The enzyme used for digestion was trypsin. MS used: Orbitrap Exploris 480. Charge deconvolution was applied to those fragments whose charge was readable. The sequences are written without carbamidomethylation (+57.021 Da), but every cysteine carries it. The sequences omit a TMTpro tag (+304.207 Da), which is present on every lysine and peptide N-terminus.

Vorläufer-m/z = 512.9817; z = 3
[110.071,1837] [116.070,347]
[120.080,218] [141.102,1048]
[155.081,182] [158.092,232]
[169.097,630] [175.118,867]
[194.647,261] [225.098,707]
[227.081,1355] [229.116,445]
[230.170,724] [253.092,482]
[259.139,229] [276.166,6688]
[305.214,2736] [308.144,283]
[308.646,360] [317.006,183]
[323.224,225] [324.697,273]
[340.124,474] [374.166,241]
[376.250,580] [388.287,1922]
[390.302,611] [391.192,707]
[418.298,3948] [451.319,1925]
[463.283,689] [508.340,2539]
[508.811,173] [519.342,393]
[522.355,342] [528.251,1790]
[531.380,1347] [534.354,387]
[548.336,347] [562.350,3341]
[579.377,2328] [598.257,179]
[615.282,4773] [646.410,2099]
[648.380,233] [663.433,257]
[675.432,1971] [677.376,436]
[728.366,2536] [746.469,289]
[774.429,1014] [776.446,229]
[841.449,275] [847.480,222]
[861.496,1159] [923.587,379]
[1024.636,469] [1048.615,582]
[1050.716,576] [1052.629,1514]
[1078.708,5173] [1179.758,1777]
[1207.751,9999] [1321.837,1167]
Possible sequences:
1. ASVLADPAGK | 99%
Chemical formula: C56[13C]14H119N13[15N]4O20; Theoretical neutral mass: 1535.9168 Da; Precursor mass error: +4.2 ppm; Explained intensity: 23%; Bond coverage: 9 of 9; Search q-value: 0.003; Stretches of unproven order: none
Peak annotations:
[110.071,1837][n/a] [116.070,347][n/a]
[120.080,218][n/a] [141.102,1048][n/a]
[155.081,182][n/a] [158.092,232][n/a]
[169.097,630][n/a] [175.118,867][n/a]
[194.647,261][n/a] [225.098,707][n/a]
[227.081,1355][n/a] [229.116,445][n/a]
[230.170,724][n/a] [253.092,482][n/a]
[259.139,229][n/a] [276.166,6688][n/a]
[305.214,2736][intact tag] [308.144,283][n/a]
[308.646,360][n/a] [317.006,183][n/a]
[323.224,225][n/a] [324.697,273][n/a]
[340.124,474][n/a] [374.166,241][n/a]
[376.250,580][b1] [388.287,1922][n/a]
[390.302,611][n/a] [391.192,707][n/a]
[418.298,3948][n/a] [451.319,1925][y1]
[463.283,689][b2] [508.340,2539][y2]
[508.811,173][n/a] [519.342,393][n/a]
[522.355,342][n/a] [528.251,1790][n/a]
[531.380,1347][n/a] [534.354,387][a3]
[548.336,347][n/a] [562.350,3341][b3]
[579.377,2328][y3] [598.257,179][n/a]
[615.282,4773][n/a] [646.410,2099][n/a]
[648.380,233][n/a] [663.433,257][n/a]
[675.432,1971][b4] [677.376,436][n/a]
[728.366,2536][n/a] [746.469,289][b5]
[774.429,1014][y5-NH3] [776.446,229][n/a]
[841.449,275][n/a] [847.480,222][n/a]
[861.496,1159][b6] [923.587,379][n/a]
[1024.636,469][n/a] [1048.615,582][n/a]
[1050.716,576][n/a] [1052.629,1514][n/a]
[1078.708,5173][n/a] [1179.758,1777][n/a]
[1207.751,9999][n/a] [1321.837,1167][n/a]